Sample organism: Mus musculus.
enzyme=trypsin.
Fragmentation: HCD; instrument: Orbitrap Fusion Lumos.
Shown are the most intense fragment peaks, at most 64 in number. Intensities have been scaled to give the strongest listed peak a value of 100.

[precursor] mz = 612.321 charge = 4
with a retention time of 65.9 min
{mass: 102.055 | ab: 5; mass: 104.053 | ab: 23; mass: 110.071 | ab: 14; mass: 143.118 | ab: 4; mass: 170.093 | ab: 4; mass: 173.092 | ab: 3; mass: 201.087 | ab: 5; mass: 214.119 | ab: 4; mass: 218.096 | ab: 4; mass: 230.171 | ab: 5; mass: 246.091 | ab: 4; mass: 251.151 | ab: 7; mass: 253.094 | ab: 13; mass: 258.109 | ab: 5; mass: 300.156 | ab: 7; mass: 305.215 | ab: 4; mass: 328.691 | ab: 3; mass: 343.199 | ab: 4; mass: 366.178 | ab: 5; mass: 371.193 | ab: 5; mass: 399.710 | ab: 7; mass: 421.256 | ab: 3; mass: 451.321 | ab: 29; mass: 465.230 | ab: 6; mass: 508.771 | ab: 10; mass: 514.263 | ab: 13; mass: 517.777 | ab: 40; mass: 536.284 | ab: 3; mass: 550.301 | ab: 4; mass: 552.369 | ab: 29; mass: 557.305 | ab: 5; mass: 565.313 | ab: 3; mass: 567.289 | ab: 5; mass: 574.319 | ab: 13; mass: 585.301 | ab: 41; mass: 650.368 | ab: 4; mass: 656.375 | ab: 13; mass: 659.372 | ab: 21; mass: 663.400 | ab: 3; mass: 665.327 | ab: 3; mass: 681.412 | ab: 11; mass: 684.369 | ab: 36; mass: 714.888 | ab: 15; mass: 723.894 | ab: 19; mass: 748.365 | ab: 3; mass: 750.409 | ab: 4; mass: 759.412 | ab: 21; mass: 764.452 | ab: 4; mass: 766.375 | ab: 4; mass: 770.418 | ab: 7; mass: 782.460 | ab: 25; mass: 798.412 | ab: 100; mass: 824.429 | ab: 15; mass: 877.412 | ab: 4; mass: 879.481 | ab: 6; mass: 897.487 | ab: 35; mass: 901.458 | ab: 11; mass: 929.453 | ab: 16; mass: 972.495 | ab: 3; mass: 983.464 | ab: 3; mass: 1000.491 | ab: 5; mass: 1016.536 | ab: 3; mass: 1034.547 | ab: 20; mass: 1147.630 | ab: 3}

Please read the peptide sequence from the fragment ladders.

A precursor at m/z 612.321 with charge 4+ means a neutral mass of 2445.255 Da.

y series | from C-terminus | start H2O + H+ (19.018):
y1 451.321: +432.303 = K(+304.21)
y2 552.369: +101.048 = T
y3 681.412: +129.043 = E
y4 782.460: +101.048 = T
y5 897.487: +115.027 = D
y6 1034.547: +137.060 = H
y7 1147.630: +113.083 = L/I
MH+ - last y ion: 1298.63 = a gap that this step does not resolve

b ladder from the N-terminus, baseline proton = 1.007:
b? 514.263: +513.256 = a gap that this step does not resolve
b? 585.301: +71.038 = A
b? 684.369: +99.068 = V
b? 798.412: +114.043 = N
b? 929.453: +131.041 = M
b? 1000.491: +71.038 = A

Joining the ladders at b 1000.491 and y 1147.630: 299.15 = a gap that may be L/I + W (this step gives no order)

So far the sequence reads [513.256]AVNMA[299.15]LHDTETK[TMTpro], with masses in place of the unread parts. L is written for L/I.

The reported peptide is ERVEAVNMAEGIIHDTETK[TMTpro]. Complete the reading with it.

513.256 = ERVE (calculated 513.255)
299.15 = EGI (calculated 299.148)
The peptide's calculated mass is 2445.249 Da.

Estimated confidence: very strong, 98%
Fragment annotation:
451.321 y1
552.369 y2
681.412 y3
782.460 y4
897.487 y5
1034.547 y6
517.777 y6²⁺
1147.630 y7
574.319 y7²⁺
659.372 y9²⁺
723.894 y10²⁺
759.412 y11²⁺
514.263 b4
585.301 b5
684.369 b6
798.412 b7
399.710 b7²⁺
929.453 b8
465.230 b8²⁺
1000.491 b9
663.400 y3-H2O
764.452 y4-H2O
879.481 y5-H2O
1016.536 y6-H2O
508.771 y6-H2O²⁺
565.313 y7-H2O²⁺
650.368 y9-H2O²⁺
714.888 y10-H2O²⁺
750.409 y11-H2O²⁺
567.289 b5-H2O
983.464 b9-NH3
102.055 a1
557.305 a5
656.375 a6
770.418 a7
901.458 a8
972.495 a9
173.092 int EA-CO
201.087 int EA
214.119 int VN
218.096 int NM-CO
246.091 int NM
251.151 int IH
253.094 int HD
258.109 int AEG
300.156 int VEA
366.178 int IHD
371.193 int AEGI
421.256 int GIIH
104.053 imm. M
110.071 imm. H
305.215 whole tag